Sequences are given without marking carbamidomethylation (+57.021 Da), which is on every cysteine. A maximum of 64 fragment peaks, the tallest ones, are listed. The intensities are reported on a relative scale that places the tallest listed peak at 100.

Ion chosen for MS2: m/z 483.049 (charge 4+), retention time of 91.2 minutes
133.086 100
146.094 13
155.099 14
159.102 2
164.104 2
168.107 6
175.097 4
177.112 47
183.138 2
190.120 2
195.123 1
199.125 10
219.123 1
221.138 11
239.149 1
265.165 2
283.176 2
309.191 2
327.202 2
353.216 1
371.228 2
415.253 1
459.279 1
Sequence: unassigned
Neutral mass: 1928.167 Da

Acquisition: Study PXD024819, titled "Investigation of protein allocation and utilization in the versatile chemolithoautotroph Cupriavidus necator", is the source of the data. The origin of the sample is Cupriavidus necator H16. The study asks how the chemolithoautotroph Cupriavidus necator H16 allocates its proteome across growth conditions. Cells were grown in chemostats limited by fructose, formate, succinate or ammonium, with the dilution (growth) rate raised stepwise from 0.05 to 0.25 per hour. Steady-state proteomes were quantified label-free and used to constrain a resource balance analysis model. The sample: strain: H16 (DSM 428); genome: GCA_000009285.2; material: whole cells; setting: chemostat steady state; medium: minimal medium, ammonium limitation (fructose carbon source); dilution rate: 0.25 per hour. Enzyme: trypsin. Spectra were acquired by HCD fragmentation; the instrument was Q Exactive HF.